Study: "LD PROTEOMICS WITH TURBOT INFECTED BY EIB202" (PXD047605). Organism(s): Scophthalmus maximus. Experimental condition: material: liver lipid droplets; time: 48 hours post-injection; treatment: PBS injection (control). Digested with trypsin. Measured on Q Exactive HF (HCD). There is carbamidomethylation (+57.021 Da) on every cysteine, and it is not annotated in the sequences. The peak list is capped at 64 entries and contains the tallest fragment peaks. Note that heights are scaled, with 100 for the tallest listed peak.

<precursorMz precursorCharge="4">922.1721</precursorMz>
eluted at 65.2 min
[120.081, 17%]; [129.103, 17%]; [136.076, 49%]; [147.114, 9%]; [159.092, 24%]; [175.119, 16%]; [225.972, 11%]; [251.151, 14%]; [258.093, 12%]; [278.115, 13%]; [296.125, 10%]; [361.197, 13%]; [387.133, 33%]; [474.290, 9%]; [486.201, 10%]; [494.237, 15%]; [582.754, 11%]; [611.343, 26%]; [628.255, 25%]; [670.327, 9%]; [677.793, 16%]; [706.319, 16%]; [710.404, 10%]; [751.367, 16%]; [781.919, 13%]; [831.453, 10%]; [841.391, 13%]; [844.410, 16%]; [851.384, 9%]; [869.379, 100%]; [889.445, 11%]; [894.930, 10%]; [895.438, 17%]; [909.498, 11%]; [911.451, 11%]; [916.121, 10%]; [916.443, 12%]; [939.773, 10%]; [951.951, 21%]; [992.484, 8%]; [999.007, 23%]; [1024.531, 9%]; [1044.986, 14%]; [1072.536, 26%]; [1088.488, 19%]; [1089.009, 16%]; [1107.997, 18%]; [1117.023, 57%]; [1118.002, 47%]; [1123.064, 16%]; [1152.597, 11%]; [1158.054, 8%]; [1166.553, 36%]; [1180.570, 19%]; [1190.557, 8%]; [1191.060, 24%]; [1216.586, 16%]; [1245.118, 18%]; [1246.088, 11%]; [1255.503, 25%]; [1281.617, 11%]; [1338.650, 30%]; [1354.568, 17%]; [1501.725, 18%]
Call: LHQDPDYPCEVVGSWNTWYGEQDQAVHLWR
P(correct): 0.99
Mods: only the fixed ones
Monoisotopic mass: 3684.6481 Da
Mass error: +3.0 ppm
Share of listed intensity explained: 66%
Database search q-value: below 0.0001
Order not shown by the fragments: L1-H2, Q3-D4, P5-D6, P8-E10, Q24-A25
Peak assignments:
[120.081, 17%] [unassigned]; [129.103, 17%] [unassigned]; [136.076, 49%] [imm Y]; [147.114, 9%] [unassigned]; [159.092, 24%] [imm W]; [175.119, 16%] [y1]; [225.972, 11%] [unassigned]; [251.151, 14%] [b2]; [258.093, 12%] [int(PC)]; [278.115, 13%] [unassigned]; [296.125, 10%] [unassigned]; [361.197, 13%] [y2]; [387.133, 33%] [int(PCE)]; [474.290, 9%] [y3]; [486.201, 10%] [int(PCEV)]; [494.237, 15%] [b4]; [582.754, 11%] [unassigned]; [611.343, 26%] [y4]; [628.255, 25%] [b10++]; [670.327, 9%] [unassigned]; [677.793, 16%] [b11++]; [706.319, 16%] [b6]; [710.404, 10%] [y5]; [751.367, 16%] [y12++]; [781.919, 13%] [unassigned]; [831.453, 10%] [unassigned]; [841.391, 13%] [a7]; [844.410, 16%] [y13++]; [851.384, 9%] [b7-H2O]; [869.379, 100%] [b7]; [889.445, 11%] [unassigned]; [894.930, 10%] [y14++]; [895.438, 17%] [y14++ M+1]; [909.498, 11%] [y7]; [911.451, 11%] [unassigned]; [916.121, 10%] [unassigned]; [916.443, 12%] [unassigned]; [939.773, 10%] [y23+++]; [951.951, 21%] [y15++]; [992.484, 8%] [unassigned]; [999.007, 23%] [unassigned]; [1024.531, 9%] [y8]; [1044.986, 14%] [y16++]; [1072.536, 26%] [unassigned]; [1088.488, 19%] [y17++]; [1089.009, 16%] [unassigned]; [1107.997, 18%] [y18-H2O++]; [1117.023, 57%] [y18++]; [1118.002, 47%] [unassigned]; [1123.064, 16%] [unassigned]; [1152.597, 11%] [y9]; [1158.054, 8%] [y19-NH3++]; [1166.553, 36%] [y19++]; [1180.570, 19%] [unassigned]; [1190.557, 8%] [unassigned]; [1191.060, 24%] [unassigned]; [1216.586, 16%] [unassigned]; [1245.118, 18%] [unassigned]; [1246.088, 11%] [unassigned]; [1255.503, 25%] [b10]; [1281.617, 11%] [y10]; [1338.650, 30%] [y11]; [1354.568, 17%] [b11]; [1501.725, 18%] [y12]